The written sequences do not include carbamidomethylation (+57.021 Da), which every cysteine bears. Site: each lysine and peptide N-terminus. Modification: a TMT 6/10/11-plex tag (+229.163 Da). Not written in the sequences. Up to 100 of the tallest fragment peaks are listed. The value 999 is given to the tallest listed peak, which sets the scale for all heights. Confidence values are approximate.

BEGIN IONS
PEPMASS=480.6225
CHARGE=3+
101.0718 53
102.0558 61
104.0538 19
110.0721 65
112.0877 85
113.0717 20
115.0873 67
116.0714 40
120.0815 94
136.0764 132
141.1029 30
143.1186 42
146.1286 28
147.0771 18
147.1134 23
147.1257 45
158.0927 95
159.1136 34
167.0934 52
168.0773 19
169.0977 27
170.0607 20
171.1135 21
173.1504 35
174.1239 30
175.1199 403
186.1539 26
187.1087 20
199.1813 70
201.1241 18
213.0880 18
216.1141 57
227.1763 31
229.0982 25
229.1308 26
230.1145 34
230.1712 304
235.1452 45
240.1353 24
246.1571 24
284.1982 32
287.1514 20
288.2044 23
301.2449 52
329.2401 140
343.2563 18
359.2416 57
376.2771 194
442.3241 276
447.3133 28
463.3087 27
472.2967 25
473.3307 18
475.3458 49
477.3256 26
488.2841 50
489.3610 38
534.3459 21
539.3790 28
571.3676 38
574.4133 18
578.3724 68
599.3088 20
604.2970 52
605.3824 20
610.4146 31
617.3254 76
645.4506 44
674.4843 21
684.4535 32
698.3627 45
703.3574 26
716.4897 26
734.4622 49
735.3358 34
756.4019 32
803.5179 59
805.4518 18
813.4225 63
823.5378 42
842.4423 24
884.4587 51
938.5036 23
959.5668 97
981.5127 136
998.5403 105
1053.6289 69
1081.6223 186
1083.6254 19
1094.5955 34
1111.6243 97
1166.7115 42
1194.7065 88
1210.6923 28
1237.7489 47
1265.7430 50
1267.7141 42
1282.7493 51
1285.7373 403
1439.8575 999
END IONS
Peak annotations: y1 = 175.1199, y2 = 246.1571, y3 = 359.2416, y4 = 488.2841, y5 = 617.3254, y9 = 998.5403, y10 = 1111.6243, b1 = 329.2401, b2 = 442.3241, b3 = 539.3790, b4 = 610.4146, b6 = 823.5378, b8 = 1081.6223, b9 = 1194.7065, b10 = 1265.7430, y1-NH3 = 158.0927, y2-NH3 = 229.1308, y6-NH3 = 756.4019, y7-NH3 = 813.4225, y8-NH3 = 884.4587, y9-NH3 = 981.5127, y10-NH3 = 1094.5955, a1 = 301.2449, a8 = 1053.6289, a9 = 1166.7115, a10 = 1237.7489, precursor = 1439.8575, imm. E = 102.0558, imm. R-NH3 = 112.0877, intact tag = 230.1712
Candidate sequences:
- VLPAGREELAR | confident, 99%
Modifications: only the fixed ones | Share of listed intensity explained: 55% | Cleavages seen: 9 of 10 | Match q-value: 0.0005 | Protein's organism: Cupriavidus necator

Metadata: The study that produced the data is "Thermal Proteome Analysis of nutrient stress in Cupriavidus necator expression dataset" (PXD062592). Sample origin: Cupriavidus necator H16. Sample conditions: strain: H16; material: cells. Protease for the digest: trypsin. The instrument in this experiment was Q Exactive. Charge deconvolution was applied to those fragments whose charge was readable.